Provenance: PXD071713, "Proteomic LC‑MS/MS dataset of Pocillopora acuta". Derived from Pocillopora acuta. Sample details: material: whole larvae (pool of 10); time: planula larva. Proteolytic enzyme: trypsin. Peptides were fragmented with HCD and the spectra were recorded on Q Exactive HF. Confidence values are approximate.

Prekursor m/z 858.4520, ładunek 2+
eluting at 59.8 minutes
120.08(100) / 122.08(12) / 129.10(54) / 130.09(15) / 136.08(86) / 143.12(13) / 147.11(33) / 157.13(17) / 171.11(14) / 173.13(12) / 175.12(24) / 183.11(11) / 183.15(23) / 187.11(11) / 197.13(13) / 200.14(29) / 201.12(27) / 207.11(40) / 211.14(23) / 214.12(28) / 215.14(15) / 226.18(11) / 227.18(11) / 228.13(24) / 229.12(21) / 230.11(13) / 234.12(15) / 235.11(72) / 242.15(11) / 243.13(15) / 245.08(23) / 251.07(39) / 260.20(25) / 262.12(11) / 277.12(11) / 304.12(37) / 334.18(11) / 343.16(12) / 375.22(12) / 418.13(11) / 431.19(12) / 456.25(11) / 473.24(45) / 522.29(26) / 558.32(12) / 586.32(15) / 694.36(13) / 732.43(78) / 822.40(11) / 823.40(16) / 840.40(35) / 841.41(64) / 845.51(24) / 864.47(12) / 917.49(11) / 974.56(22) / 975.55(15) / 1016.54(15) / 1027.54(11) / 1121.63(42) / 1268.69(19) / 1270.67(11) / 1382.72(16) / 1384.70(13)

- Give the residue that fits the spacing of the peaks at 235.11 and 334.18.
  The gap equals 99.07 and corresponds to valine (V), which has a residue mass of 99.07.

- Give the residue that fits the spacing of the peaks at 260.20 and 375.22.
  The spacing of 115.02 matches aspartate (D), whose residue mass is 115.03.

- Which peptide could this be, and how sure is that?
  YAVNFFELPIFDIK (almost certain, 99%)

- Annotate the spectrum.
  m/z 147.11: y1+ +K
m/z 260.20: y2+ +I
m/z 375.22: y3+ +D
m/z 522.29: y4+ +F
m/z 732.43: y6+ +PI
m/z 845.51: y7+ +L
m/z 974.56: y8+ +E
m/z 1121.63: y9+ +F
m/z 1268.69: y10+ +F
m/z 1382.72: y11+ +N
m/z 235.11: b2+ +YA
m/z 334.18: b3+ +V
m/z 129.10: y1-H2O+
m/z 130.09: y1-NH3+
m/z 431.19: b4-NH3+
m/z 207.11: a2+
m/z 143.12: internal AV-CO
m/z 171.11: internal AV
m/z 183.15: internal LP-CO
m/z 201.12: internal DI-CO
m/z 211.14: internal LP
m/z 214.12: internal VN
m/z 215.14: internal EL-CO
m/z 229.12: internal DI
m/z 234.12: internal NF-CO
m/z 243.13: internal EL
m/z 262.12: internal NF
m/z 277.12: internal FE
m/z 473.24: internal PIFD
m/z 586.32: internal PIFDI
m/z 120.08: immonium F
m/z 136.08: immonium Y

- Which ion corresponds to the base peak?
  m/z 120.08, ion immonium F, the immonium ion of phenylalanine.